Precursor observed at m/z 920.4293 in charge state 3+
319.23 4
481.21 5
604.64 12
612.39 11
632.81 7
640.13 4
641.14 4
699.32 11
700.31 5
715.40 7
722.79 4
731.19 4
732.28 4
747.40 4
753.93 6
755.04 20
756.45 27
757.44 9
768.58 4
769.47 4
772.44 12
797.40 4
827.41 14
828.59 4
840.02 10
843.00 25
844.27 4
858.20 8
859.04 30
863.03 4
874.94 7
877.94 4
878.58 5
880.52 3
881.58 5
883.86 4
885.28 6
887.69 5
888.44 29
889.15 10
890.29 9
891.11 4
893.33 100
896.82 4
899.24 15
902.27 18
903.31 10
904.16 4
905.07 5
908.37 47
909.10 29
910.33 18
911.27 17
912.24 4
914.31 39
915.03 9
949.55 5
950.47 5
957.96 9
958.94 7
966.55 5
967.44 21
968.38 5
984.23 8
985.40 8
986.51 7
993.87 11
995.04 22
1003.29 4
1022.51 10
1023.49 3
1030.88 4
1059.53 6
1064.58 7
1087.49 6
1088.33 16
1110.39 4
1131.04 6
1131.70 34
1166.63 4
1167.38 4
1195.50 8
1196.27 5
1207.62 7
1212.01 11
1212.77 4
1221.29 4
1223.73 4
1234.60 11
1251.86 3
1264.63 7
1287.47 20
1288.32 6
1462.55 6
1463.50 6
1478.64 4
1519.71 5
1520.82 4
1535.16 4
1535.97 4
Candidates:
1. QGPSGASGERGPP(+15.99)GPM(+15.99)GPP(+15.99)GLAGPPGESGR (confidence 20%)
2. QGPSGASGERGPP(+15.99)GPM(+15.99)GPPGLAGP(+15.99)PGESGR (confidence 10%)
3. QGPSGASGERGPP(+15.99)GPM(+15.99)GPPGLAGPP(+15.99)GESGR (confidence 10%)
4. QGPSGASGERGPP(+15.99)GPM(+15.99)GP(+15.99)PGLAGPPGESGR (confidence 10%)
Interpreted peaks (first sequence):
y3	319.23
b6-NH3	481.21
y13 2+	604.64
y7	699.32
y7 isotope	700.31
y16 2+ or y24 3+	755.04
y8	756.45
y8 isotope	757.44
y9	827.41
y9 isotope	828.59
y18 2+	840.02
y28 3+	859.04
y19 2+	888.44
y20-H2O 2+ or y20-NH3 2+	908.37
parent-H2O 3+	914.31
b21-H2O 2+	957.96
b11-H2O	966.55
b11-NH3 or b21 2+	967.44
b11	984.23
b22-H2O 2+ or b22-NH3 2+	993.87
y21 2+	995.04
y22 2+	1059.53
y23 2+	1088.33
y24 2+	1131.70
y26 2+	1195.50
y13	1207.62
b27-H2O 2+	1212.01
b27 2+	1221.29
b14-NH3	1234.60
y28 2+	1287.47

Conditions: The sample analysed here came from Homo sapiens. Sample conditions: strain: BT474; material: isolated integrin-associated adhesion complexes. Instrument of acquisition: LTQ FT. Fragment m/z values are accurate only to about 0.5.